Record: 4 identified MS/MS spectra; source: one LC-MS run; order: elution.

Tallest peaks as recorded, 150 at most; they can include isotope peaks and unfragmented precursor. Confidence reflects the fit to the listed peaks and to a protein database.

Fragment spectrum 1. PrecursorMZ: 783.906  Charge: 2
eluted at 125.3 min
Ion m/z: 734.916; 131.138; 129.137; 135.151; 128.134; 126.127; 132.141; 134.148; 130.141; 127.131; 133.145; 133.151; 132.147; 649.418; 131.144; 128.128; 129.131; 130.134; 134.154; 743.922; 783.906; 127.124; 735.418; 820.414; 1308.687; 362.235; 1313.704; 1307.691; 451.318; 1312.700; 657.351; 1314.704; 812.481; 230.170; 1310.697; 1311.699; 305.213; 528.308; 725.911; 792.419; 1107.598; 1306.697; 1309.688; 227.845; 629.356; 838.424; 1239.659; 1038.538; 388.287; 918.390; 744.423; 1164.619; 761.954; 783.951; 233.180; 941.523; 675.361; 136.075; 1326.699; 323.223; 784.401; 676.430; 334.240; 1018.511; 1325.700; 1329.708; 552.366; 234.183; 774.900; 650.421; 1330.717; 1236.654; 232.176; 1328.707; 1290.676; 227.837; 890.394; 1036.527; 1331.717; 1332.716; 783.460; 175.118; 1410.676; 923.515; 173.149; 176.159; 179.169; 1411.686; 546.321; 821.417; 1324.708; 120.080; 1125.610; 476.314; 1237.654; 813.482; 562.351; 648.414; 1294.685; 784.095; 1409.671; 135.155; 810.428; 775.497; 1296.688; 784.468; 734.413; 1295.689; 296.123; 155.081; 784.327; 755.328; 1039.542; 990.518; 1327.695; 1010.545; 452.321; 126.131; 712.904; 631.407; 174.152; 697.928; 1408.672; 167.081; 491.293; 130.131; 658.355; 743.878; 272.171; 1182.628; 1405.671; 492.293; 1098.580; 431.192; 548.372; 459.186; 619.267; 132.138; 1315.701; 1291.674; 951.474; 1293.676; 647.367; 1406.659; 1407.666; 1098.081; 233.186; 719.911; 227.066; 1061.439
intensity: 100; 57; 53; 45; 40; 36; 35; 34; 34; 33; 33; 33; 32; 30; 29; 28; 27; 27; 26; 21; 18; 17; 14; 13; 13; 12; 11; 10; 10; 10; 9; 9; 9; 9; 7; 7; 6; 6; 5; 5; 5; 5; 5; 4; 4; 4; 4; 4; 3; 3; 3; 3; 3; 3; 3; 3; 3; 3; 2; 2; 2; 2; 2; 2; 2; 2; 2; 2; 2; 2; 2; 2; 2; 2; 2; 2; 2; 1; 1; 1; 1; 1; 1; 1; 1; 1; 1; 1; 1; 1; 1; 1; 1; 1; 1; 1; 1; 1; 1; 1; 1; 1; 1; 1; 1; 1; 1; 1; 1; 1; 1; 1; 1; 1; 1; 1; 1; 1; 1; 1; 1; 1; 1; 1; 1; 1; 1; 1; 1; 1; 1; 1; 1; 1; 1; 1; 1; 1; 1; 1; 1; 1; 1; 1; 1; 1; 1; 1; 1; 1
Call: (tmtpro)-GPS(ph)EYPTK(tmtpro), probability 0.99
Elemental formula: C55[13C]14H110N11[15N]4O23P
Bonds covered: 6 of 7
Labelled peaks: 126.127 reporter ion, 126.131 reporter ion, 127.124 reporter ion, 127.131 reporter ion, 128.128 reporter ion, 128.134 reporter ion, 129.131 reporter ion, 129.137 reporter ion, 130.131 reporter ion, 130.134 reporter ion, 130.141 reporter ion, 131.138 reporter ion, 131.144 reporter ion, 132.138 reporter ion, 132.141 reporter ion, 132.147 reporter ion, 133.145 reporter ion, 133.151 reporter ion, 134.148 reporter ion, 134.154 reporter ion, 135.151 reporter ion, 135.155 reporter ion, 136.075 imm(Y), 305.213 tag ion, 334.240 a1, 362.235 b1, 451.318 y1, 452.321 y1 13C, 528.308 b3-H3PO4, 552.366 y2, 631.407 y3-H2O, 649.418 y3, 650.421 y3 13C, 657.351 b4-H3PO4, 658.355 b4-H3PO4 13C, 734.916 precursor-H3PO4^2, 735.418 precursor-H3PO4^2 13C, 755.328 b4, 774.900 precursor-H2O^2, 783.906 precursor^2, 812.481 y4, 813.482 y4 13C, 820.414 b5-H3PO4, 821.417 b5-H3PO4 13C, 890.394 a5, 918.390 b5, 923.515 y5-H2O, 941.523 y5, 1010.545 y6-H3PO4, 1018.511 b7-H3PO4, 1107.598 y7-H3PO4

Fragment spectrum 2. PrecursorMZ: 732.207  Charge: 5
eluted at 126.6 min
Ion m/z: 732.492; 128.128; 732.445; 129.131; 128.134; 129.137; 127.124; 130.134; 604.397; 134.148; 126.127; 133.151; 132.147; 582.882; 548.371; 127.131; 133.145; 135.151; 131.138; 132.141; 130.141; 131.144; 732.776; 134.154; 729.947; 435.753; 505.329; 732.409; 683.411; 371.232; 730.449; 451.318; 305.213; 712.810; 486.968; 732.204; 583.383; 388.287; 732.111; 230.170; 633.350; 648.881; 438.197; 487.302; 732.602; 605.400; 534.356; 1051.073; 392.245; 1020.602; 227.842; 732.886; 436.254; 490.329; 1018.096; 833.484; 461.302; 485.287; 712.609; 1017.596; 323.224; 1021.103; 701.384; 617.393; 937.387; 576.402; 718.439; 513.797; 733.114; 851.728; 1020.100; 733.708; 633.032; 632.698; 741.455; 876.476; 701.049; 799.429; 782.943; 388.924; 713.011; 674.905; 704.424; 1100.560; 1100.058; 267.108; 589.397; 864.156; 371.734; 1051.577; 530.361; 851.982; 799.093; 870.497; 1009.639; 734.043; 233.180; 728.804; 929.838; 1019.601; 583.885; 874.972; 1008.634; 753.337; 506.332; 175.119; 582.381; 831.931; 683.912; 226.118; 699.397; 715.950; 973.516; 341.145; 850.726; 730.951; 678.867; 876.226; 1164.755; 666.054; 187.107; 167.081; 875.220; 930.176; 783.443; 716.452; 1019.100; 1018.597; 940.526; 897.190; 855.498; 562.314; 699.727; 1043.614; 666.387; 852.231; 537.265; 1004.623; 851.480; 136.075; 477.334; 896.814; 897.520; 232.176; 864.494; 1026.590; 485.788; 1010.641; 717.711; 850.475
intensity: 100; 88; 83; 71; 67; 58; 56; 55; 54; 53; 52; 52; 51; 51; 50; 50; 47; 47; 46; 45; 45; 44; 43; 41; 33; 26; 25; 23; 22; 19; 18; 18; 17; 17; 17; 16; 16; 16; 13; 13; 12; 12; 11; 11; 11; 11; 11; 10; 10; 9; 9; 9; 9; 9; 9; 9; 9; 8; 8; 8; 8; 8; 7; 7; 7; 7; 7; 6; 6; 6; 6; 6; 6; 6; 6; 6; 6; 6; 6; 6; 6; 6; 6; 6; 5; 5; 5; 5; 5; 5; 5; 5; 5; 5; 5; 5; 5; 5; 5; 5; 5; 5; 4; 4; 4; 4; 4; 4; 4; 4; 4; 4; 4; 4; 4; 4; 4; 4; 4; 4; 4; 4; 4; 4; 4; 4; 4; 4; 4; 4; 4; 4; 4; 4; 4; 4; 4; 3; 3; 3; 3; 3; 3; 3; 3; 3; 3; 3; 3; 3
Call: (tmtpro)-SLVHEVGK(tmtpro)PPQDVTDDS(ph)PPSK(tmtpro)K(tmtpro), probability 0.99
Elemental formula: C134[13C]28H267N32[15N]8O51P
Bonds covered: 14 of 21
Labelled peaks: 126.127 reporter ion, 127.124 reporter ion, 127.131 reporter ion, 128.128 reporter ion, 128.134 reporter ion, 129.131 reporter ion, 129.137 reporter ion, 130.134 reporter ion, 130.141 reporter ion, 131.138 reporter ion, 131.144 reporter ion, 132.141 reporter ion, 132.147 reporter ion, 133.145 reporter ion, 133.151 reporter ion, 134.148 reporter ion, 134.154 reporter ion, 135.151 reporter ion, 226.118 int PQ, 267.108 int HE, 305.213 tag ion, 341.145 int PQD, 371.232 b4^2, 371.734 b4^2 13C, 388.924 y5^3, 392.245 b1, 435.753 b5^2, 436.254 b5^2 13C, 438.197 int PPQD, 451.318 y1, 477.334 a2, 485.287 b6^2, 485.788 b6^2 13C, 486.968 b8^3, 487.302 b8^3 13C, 490.329 int GK(tmtpro), 505.329 b2, 506.332 b2 13C, 513.797 b7^2, 530.361 int K(tmtpro)P, 534.356 y4^2, 537.265 int PPQDV, 576.402 a3, 582.882 y5^2, 583.383 y5^2 13C, 583.885 y5^2 13C2, 589.397 int VGK(tmtpro), 604.397 b3, 605.400 b3 13C, 617.393 y6-H3PO4^2, 632.698 b12^3, 633.032 b12^3 13C, 674.905 y7-H3PO4^2, 699.397 b14^3, 699.727 b14^3 13C, 712.609 precursor-H3PO4^5, 712.810 precursor-H3PO4^5 13C, 713.011 precursor-H3PO4^5 13C2, 718.439 int EVGK(tmtpro), 728.804 precursor-NH3^5, 729.947 b8^2, 730.449 b8^2 13C, 730.951 b8^2 13C2, 732.204 precursor^5, 732.409 precursor^5 13C, 741.455 b4, 782.943 y9-H3PO4^2, 783.443 y9-H3PO4^2 13C, 831.931 y9^2, 870.497 b5, 896.814 y16^3, 929.838 y17^3, 930.176 y17^3 13C, 1026.590 b7, 1051.073 y14-H3PO4^2, 1051.577 y14-H3PO4^2 13C, 1100.058 y14^2, 1100.560 y14^2 13C, 1164.755 y5

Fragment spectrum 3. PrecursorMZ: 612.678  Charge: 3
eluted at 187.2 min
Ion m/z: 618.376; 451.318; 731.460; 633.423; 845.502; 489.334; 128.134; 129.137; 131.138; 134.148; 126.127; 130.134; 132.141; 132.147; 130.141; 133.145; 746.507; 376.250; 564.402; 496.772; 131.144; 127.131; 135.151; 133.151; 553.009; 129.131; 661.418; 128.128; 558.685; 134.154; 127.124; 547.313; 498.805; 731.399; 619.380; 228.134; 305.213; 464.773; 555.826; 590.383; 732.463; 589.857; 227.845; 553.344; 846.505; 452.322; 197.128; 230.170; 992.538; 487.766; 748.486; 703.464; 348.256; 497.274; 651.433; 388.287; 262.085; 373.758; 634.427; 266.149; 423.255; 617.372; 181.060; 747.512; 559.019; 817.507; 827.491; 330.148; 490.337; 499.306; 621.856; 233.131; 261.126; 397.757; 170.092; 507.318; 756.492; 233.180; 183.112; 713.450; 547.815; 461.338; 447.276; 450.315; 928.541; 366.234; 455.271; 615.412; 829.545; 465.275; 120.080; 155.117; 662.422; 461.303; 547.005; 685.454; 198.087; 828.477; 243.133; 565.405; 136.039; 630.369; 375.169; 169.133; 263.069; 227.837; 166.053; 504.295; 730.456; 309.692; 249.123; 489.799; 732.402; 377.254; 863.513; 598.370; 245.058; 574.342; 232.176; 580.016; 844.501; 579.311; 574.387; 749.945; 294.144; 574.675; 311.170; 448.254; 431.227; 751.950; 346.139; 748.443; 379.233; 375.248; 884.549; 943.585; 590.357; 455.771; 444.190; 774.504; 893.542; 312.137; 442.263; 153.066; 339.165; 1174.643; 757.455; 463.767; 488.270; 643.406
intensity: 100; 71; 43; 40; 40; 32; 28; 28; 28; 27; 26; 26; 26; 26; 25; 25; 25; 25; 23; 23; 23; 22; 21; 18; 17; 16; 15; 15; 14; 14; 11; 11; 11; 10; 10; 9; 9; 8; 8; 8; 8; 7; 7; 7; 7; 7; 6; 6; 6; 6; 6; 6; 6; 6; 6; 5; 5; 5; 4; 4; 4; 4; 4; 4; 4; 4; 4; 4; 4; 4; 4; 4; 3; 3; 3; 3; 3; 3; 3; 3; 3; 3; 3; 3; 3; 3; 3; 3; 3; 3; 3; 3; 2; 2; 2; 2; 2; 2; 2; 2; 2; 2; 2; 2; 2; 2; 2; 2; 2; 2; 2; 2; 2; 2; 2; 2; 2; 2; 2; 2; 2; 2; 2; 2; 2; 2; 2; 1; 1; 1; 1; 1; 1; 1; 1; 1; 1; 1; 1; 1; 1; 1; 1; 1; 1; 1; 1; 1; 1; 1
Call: (tmtpro)-ALELNM(ox)LS(ph)LK(tmtpro), probability 0.99
Elemental formula: C66[13C]14H141N14[15N]4O25PS
Bonds covered: 9 of 9
Labelled peaks: 126.127 reporter ion, 127.124 reporter ion, 127.131 reporter ion, 128.128 reporter ion, 128.134 reporter ion, 129.131 reporter ion, 129.137 reporter ion, 130.134 reporter ion, 130.141 reporter ion, 131.138 reporter ion, 131.144 reporter ion, 132.141 reporter ion, 132.147 reporter ion, 133.145 reporter ion, 133.151 reporter ion, 134.148 reporter ion, 134.154 reporter ion, 135.151 reporter ion, 228.134 int LN, 233.131 int M(ox)L-CO, 243.133 int LE, 261.126 int M(ox)L, 262.085 int NM(ox), 305.213 tag ion, 348.256 a1, 373.758 y4-H3PO4^2, 375.169 int LNM(ox), 376.250 b1, 377.254 b1 13C, 447.276 y5-H3PO4^2, 451.318 y1, 452.322 y1 13C, 461.338 a2, 489.334 b2, 490.337 b2 13C, 504.295 y6-H3PO4^2, 564.402 y2, 565.405 y2 13C, 580.016 precursor-H3PO4^3, 590.383 a3, 618.376 b3, 619.380 b3 13C, 633.423 y3-H3PO4, 634.427 y3-H3PO4 13C, 703.464 a4, 713.450 b4-H2O, 731.399 y3, 731.460 b4, 732.402 y3 13C, 732.463 b4 13C, 746.507 y4-H3PO4, 747.512 y4-H3PO4 13C, 817.507 a5, 827.491 b5-H2O, 828.477 b5-NH3, 845.502 b5, 846.505 b5 13C, 893.542 y5-H3PO4, 928.541 b6-CH4SO, 992.538 b6, 1174.643 b8-H3PO4

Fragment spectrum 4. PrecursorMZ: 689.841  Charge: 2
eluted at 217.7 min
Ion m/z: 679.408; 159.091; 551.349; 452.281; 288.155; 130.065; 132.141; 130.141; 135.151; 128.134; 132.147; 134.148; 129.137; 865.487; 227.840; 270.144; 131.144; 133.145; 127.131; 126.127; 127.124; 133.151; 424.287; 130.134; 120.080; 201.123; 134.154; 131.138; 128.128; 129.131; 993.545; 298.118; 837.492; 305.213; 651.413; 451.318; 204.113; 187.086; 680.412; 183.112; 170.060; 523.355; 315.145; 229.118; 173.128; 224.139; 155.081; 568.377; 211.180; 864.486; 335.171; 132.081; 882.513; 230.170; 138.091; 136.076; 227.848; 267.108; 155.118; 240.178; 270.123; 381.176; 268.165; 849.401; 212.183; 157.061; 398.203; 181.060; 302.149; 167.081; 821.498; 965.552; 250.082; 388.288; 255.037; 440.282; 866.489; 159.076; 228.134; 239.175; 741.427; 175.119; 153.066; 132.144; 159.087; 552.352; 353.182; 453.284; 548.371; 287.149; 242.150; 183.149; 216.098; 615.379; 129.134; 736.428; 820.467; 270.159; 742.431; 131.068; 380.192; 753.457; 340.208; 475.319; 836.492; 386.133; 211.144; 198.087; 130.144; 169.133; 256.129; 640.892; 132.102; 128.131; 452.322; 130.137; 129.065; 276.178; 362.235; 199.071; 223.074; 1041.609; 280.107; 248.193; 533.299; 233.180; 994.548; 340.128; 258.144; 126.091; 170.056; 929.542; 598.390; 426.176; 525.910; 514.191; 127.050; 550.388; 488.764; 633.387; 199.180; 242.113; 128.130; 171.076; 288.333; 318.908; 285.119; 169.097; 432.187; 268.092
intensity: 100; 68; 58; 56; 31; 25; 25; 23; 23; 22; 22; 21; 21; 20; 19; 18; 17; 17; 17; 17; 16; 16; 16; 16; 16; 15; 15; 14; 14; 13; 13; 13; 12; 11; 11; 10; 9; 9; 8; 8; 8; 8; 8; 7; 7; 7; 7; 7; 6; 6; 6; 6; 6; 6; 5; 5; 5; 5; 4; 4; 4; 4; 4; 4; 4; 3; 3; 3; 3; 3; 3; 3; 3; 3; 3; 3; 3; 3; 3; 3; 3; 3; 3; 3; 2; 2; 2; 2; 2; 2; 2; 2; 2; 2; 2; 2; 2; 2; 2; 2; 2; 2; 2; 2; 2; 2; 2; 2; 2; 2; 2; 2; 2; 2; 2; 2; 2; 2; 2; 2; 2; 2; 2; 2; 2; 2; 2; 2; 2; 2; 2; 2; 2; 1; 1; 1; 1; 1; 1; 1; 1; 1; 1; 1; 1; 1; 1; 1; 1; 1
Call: (tmtpro)-FVQWQSS(ph)I, probability 0.85; or (tmtpro)-FVQWQS(ph)SI, probability 0.15
Same sequence; the site is what is uncertain.
Elemental formula: C55[13C]7H93N12[15N]2O19P
Bonds covered: 5 of 7
Labelled peaks, taking the likeliest candidate: 120.080 imm(F), 126.127 reporter ion, 127.124 reporter ion, 127.131 reporter ion, 128.128 reporter ion, 128.130 reporter ion, 128.131 reporter ion, 128.134 reporter ion, 129.131 reporter ion, 129.134 reporter ion, 129.137 reporter ion, 130.134 reporter ion, 130.137 reporter ion, 130.141 reporter ion, 130.144 reporter ion, 131.138 reporter ion, 131.144 reporter ion, 132.141 reporter ion, 132.144 reporter ion, 132.147 reporter ion, 133.145 reporter ion, 133.151 reporter ion, 134.148 reporter ion, 134.154 reporter ion, 135.151 reporter ion, 159.091 imm(W), 198.087 int QS-H2O, 201.123 y2-H3PO4, 216.098 int QS, 228.134 int VQ, 255.037 int SS(ph), 287.149 int QW-CO, 288.155 y3-H3PO4, 305.213 tag ion, 315.145 int QW, 386.133 y3, 424.287 a1, 452.281 b1, 453.284 b1 13C, 514.191 y4, 523.355 a2, 551.349 b2, 552.352 b2 13C, 651.413 a3, 679.408 b3, 680.412 b3 13C, 837.492 a4, 865.487 b4, 866.489 b4 13C, 965.552 a5, 993.545 b5, 994.548 b5 13C

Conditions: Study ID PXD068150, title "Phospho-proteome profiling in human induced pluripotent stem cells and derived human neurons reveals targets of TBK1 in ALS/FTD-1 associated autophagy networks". The sample was obtained from Homo sapiens. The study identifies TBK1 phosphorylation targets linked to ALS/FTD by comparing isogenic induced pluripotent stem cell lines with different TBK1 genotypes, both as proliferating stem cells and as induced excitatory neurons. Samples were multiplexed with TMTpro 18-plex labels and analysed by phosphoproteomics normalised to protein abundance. The sample: method: TMTpro 18-plex, Orbitrap HCD MS2. Enzymatic digestion was performed using trypsin. Which fragmentation method? HCD.